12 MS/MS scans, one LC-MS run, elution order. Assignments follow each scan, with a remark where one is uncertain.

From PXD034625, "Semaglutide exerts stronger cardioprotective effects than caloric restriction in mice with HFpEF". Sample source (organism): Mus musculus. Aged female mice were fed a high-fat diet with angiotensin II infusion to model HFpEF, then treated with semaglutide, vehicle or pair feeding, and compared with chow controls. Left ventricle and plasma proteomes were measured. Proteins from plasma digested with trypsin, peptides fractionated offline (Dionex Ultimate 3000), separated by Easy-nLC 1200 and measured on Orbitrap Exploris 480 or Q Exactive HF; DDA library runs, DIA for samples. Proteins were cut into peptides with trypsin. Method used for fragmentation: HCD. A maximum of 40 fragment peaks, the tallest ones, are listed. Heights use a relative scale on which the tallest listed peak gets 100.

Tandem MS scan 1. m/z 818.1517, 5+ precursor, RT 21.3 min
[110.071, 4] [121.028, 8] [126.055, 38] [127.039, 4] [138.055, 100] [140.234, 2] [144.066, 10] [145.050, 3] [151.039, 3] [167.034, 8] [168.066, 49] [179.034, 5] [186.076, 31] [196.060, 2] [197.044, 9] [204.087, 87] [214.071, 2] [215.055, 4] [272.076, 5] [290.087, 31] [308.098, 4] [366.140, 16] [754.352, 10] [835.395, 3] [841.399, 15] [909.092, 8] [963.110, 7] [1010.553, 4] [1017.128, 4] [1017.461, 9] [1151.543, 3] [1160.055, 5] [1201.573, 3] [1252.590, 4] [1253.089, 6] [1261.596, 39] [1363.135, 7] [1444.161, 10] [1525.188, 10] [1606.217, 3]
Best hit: none found

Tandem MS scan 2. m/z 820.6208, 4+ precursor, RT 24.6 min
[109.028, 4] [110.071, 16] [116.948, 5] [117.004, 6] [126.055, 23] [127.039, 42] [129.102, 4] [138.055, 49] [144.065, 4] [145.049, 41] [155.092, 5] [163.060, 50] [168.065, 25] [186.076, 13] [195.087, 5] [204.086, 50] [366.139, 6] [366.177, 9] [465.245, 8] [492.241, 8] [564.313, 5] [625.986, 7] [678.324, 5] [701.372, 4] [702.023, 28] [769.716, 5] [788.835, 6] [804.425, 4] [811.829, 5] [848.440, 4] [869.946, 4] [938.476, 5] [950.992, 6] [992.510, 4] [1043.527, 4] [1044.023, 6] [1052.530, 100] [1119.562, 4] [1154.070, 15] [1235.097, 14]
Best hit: DIHVVHFHGQTLLDN[Glycan:HexNAc2Hex6]R
Conf.: good, 90%
Fragment assignments: 110.07: Imm-H | 138.06: HexNAc fragment | 144.07: HexNAc fragment | 168.07: HexNAc-2H2O | 186.08: HexNAc-H2O | 195.09: HG internal | 204.09: HexNAc | 366.14: HexHexNAc | 366.18: b3 | 465.25: b4 | 564.31: b5 | 701.37: b6 | 702.02: Y1(3+) | 769.72: Y2(3+) | 848.44: b7 | 950.99: Y0(2+) | 1052.53: Y1(2+) | 1154.07: Y2(2+) | 1235.10: Y3(2+)

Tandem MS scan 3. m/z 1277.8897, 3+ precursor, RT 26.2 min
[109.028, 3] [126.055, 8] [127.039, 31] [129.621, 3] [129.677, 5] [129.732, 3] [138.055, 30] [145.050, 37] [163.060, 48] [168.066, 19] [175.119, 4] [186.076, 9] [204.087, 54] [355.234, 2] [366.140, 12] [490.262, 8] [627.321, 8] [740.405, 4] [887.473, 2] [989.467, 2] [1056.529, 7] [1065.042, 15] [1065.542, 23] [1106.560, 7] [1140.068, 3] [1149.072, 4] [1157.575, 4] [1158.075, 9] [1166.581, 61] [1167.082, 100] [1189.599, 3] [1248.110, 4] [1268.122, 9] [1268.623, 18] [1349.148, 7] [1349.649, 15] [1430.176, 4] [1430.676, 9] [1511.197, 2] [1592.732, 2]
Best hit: LLQQQSN[Glycan:HexNAc2Hex8]QSSQFLHSVER
Conf.: good, 90%
Fragment assignments: 138.06: HexNAc fragment | 168.07: HexNAc-2H2O | 175.12: y1 | 186.08: HexNAc-H2O | 204.09: HexNAc | 355.23: b3 | 366.14: HexHexNAc | 490.26: y4 | 627.32: y5 | 740.41: y6 | 887.47: y7 | 1065.04: Y0(2+) | 1065.54: Y0(2+) 13C | 1166.58: Y1(2+) | 1167.08: Y1(2+) 13C | 1189.60: y10 | 1268.12: Y2(2+) | 1268.62: Y2(2+) 13C | 1349.15: Y3(2+) | 1349.65: Y3(2+) 13C | 1430.18: Y4(2+) | 1430.68: Y4(2+) 13C | 1511.20: Y5(2+)

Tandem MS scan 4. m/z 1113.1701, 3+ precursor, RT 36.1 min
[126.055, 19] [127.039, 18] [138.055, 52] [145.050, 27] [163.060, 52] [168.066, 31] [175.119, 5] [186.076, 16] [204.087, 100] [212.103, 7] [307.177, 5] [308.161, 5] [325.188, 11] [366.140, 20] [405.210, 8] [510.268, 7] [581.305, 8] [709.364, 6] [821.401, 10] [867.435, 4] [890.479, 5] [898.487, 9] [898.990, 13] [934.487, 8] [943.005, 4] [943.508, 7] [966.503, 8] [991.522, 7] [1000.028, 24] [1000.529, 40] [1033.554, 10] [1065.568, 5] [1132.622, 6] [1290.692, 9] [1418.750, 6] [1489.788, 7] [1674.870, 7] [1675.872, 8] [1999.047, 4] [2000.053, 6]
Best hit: NPLGQAQSAVVIN[Glycan:HexNAc2Hex7]VTER via the M+1 peak
Conf.: good, 90%
Fragment assignments: 138.06: HexNAc fragment | 168.07: HexNAc-2H2O | 175.12: y1 | 186.08: HexNAc-H2O | 204.09: HexNAc | 212.10: b2 | 307.18: b3-H2O | 308.16: b3-NH3 | 325.19: b3 | 366.14: HexHexNAc | 405.21: y3 | 510.27: b5 | 581.31: b6 | 709.36: b7 | 867.44: b9 | 898.49: Y0(2+) | 898.99: Y0(2+) 13C | 966.50: b10 | 1000.03: Y1(2+) | 1000.53: Y1(2+) 13C | 1065.57: b11 | 1999.05: Y1 | 2000.05: Y1 13C

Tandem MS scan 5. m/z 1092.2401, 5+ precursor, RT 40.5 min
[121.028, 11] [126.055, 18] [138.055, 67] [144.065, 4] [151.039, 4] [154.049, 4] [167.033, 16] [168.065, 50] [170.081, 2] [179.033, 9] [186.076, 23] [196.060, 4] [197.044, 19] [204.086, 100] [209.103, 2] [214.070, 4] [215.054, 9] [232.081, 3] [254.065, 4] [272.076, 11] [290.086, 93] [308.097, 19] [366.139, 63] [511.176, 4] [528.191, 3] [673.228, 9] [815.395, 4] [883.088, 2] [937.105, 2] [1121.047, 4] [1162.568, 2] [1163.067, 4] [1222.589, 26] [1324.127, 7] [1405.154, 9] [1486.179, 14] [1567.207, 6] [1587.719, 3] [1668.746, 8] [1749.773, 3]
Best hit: unknown

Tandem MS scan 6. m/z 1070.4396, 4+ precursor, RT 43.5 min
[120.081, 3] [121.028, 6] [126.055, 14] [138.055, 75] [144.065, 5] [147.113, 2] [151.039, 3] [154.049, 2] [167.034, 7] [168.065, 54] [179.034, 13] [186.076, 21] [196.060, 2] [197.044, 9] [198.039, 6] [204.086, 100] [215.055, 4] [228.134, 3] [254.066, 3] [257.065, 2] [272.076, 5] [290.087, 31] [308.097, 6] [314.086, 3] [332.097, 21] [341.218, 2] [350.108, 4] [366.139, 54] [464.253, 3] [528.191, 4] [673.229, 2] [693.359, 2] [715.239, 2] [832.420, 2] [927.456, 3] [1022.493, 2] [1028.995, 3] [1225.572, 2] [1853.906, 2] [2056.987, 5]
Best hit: NLINDYVSNQTQGM[Oxidation]IK, glycosylated (about 2425 Da of glycan, composition uncertain)
Conf.: good, 90%
Fragment assignments: 138.06: HexNAc fragment | 144.07: HexNAc fragment | 147.11: y1 | 168.07: HexNAc-2H2O | 186.08: HexNAc-H2O | 204.09: HexNAc | 228.13: b2 | 341.22: b3 | 366.14: HexHexNAc | 464.25: y4 | 528.19: Hex2HexNAc | 693.36: y6 | 832.42: b7 | 927.46: Y0(2+) | 1022.49: y9 | 1029.00: Y1(2+) | 1853.91: Y0 | 2056.99: Y1

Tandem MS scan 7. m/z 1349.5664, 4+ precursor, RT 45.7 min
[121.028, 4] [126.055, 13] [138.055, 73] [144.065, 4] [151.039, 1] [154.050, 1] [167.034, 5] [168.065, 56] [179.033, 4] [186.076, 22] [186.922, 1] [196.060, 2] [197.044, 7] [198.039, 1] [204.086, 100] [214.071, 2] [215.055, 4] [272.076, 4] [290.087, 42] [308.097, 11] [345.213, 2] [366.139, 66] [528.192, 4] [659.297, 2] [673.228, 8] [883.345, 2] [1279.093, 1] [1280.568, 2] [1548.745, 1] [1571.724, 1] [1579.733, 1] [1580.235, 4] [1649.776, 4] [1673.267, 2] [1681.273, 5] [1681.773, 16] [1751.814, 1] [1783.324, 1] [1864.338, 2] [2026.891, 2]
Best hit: unidentified

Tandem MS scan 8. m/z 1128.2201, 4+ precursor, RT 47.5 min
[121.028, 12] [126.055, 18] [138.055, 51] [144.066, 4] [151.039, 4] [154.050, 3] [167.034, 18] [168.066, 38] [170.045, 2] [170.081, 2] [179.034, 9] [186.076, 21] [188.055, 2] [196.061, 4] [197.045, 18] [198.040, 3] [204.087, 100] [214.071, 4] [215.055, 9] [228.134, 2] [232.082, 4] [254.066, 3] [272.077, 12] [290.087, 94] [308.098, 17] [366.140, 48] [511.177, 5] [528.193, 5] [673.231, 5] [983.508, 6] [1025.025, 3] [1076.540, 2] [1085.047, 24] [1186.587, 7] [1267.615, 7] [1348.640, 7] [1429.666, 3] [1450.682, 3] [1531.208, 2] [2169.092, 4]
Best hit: not identified

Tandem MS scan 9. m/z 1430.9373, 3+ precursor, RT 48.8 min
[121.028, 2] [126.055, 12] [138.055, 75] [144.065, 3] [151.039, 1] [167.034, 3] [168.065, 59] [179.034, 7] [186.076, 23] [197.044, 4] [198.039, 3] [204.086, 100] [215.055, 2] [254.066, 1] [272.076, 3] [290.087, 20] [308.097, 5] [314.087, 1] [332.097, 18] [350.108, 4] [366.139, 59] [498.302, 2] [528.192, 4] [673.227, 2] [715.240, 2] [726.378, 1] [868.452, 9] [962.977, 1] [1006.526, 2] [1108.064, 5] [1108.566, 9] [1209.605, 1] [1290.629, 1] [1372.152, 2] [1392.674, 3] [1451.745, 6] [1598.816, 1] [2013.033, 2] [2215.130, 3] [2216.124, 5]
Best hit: VNLSFPSAQSLPASDTHLK plus an N-glycan near 2278 Da; its composition is open, taking the precursor as the M+1 isotope peak
Conf.: good, 90%
Fragment assignments: 138.06: HexNAc fragment | 144.07: HexNAc fragment | 168.07: HexNAc-2H2O | 186.08: HexNAc-H2O | 204.09: HexNAc | 290.09: NeuGc-H2O | 308.10: NeuGc | 366.14: HexHexNAc | 498.30: y4 | 528.19: Hex2HexNAc | 726.38: y14(2+) | 868.45: y8 | 1006.53: Y0(2+) | 1108.06: Y1(2+) | 1108.57: Y1(2+) 13C | 1209.61: Y2(2+) | 1290.63: Y3(2+) | 1451.75: y14 | 1598.82: y15 | 2215.13: Y1 | 2216.12: Y1 13C

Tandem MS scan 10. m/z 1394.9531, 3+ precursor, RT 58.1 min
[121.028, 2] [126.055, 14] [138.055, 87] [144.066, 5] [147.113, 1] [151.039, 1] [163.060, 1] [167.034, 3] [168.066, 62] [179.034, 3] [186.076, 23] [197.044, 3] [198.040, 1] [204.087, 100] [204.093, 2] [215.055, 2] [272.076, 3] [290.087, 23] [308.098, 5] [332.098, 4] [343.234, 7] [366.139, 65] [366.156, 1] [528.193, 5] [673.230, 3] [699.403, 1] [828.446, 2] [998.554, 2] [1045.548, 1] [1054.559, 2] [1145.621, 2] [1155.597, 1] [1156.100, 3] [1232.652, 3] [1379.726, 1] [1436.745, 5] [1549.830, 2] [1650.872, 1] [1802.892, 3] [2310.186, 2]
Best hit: unidentified

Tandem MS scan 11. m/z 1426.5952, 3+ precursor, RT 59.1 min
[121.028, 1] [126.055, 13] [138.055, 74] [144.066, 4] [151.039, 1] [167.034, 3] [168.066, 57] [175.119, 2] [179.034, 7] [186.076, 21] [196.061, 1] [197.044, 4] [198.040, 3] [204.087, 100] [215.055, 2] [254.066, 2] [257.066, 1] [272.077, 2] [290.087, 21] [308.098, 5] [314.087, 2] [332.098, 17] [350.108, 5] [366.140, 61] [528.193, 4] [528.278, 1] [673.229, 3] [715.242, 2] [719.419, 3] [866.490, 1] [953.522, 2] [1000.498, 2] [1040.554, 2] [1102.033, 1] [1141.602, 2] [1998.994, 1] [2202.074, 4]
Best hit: ASQQLSN[Glycan:HexNAc5Hex4NeuGc2]ETSSFGFNLLR via the M+1 peak
Conf.: good, 90%
Fragment assignments: 138.06: HexNAc fragment | 144.07: HexNAc fragment | 168.07: HexNAc-2H2O | 175.12: y1 | 186.08: HexNAc-H2O | 204.09: HexNAc | 290.09: NeuGc-H2O | 308.10: NeuGc | 366.14: HexHexNAc | 528.19: Hex2HexNAc | 528.28: b5 | 719.42: y6 | 866.49: y7 | 953.52: y8 | 1040.55: y9 | 1141.60: y10 | 1998.99: Y0 | 2202.07: Y1

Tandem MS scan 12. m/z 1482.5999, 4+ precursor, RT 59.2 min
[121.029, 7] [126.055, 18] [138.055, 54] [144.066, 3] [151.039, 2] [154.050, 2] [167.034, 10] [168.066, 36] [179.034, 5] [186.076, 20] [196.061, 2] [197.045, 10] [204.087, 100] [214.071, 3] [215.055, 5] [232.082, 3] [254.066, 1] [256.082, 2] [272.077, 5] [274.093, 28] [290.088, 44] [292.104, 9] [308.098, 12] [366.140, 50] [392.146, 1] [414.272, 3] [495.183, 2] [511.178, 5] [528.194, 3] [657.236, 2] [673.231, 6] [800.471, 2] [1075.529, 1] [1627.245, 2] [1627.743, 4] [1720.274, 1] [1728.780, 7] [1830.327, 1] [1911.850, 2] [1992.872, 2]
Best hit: unidentified